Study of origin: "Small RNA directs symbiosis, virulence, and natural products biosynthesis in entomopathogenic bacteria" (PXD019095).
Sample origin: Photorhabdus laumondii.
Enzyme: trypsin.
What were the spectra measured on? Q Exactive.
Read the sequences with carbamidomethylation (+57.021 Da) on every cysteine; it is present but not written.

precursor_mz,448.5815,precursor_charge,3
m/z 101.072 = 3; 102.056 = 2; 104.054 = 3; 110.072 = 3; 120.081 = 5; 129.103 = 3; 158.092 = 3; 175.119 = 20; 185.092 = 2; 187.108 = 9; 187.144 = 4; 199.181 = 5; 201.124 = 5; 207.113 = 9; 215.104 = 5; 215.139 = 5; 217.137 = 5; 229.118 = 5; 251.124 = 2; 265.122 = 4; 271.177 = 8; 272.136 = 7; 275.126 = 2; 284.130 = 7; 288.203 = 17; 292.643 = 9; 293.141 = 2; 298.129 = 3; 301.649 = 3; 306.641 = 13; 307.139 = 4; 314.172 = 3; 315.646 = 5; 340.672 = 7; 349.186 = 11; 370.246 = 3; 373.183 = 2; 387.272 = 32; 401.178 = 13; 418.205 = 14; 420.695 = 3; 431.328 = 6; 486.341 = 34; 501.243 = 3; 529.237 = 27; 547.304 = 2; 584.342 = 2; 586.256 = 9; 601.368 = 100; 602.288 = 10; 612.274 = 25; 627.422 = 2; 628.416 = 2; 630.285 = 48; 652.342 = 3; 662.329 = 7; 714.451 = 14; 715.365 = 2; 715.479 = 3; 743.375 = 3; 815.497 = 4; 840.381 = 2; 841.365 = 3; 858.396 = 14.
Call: RDEQTLDVVLR (99%)
Mods: none
Chemical formula: C56H98N18O20
Error: +1.6 ppm
Cleavages seen: 9 of 10
From protein: Nucleoid-associated protein plu2870 (plu2870, P60054)
Residues: 16-26
Order not fixed by the main ion series: R1-D2
Explained peaks:
101.07,imm. Q
102.06,imm. E
158.09,y1-NH3
175.12,y1
187.11,int. DV-CO
187.14,int. TL-CO
201.12,int. LD-CO
215.10,int. DV
215.14,int. TL
229.12,int. LD
265.12,b4^2
271.18,y2-NH3
272.14,b2
288.20,y2
306.64,b5-H2O^2
307.14,b5-H2O^2 M+1
314.17,int. DVV
315.65,b5^2
370.25,y3-NH3
373.18,a3
387.27,y3
401.18,b3
420.70,b7-H2O^2
486.34,y4
501.24,a4
529.24,b4
584.34,y5-NH3
601.37,y5
602.29,a5
612.27,b5-H2O
630.29,b5
714.45,y6
715.37,a6
743.38,b6
815.50,y7
840.38,b7-H2O
841.37,b7-NH3
858.40,b7